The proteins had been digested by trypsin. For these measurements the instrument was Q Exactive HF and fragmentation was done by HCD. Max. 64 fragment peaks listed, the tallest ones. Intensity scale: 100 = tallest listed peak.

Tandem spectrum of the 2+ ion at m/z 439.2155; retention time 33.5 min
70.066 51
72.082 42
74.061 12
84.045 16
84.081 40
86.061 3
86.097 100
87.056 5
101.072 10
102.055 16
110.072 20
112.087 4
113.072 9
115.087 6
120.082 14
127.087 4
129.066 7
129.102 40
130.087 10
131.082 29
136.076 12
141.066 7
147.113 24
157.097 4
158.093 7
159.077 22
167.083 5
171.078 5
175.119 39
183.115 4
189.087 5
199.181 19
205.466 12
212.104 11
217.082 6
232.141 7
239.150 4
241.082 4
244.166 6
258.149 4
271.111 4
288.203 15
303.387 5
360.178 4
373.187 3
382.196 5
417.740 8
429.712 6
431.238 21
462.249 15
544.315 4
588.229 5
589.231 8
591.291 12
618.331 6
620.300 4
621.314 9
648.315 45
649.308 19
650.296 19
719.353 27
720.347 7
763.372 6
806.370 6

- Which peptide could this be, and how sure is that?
  ASAGEC(pam)LR 0.90

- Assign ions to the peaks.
  84.045 is immonium E-H2O; 86.097 is immonium L/I; 102.055 is immonium E; 112.087 is immonium R-NH3; 131.082 is a2; 141.066 is b2-H2O; 158.093 is y1-NH3; 159.077 is b2; 175.119 is y1; 212.104 is b3-H2O; 288.203 is y2; 360.178 is y6²⁺; 462.249 is y3; 591.291 is y4; 648.315 is y5; 719.353 is y6

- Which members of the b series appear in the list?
  b2.

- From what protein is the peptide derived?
  SRSF protein kinase 2 (SRPK2, P78362), residues 675 to 682.

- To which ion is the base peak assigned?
  m/z 86.097 is assigned as immonium L/I, that is, the immonium ion of leucine or isoleucine.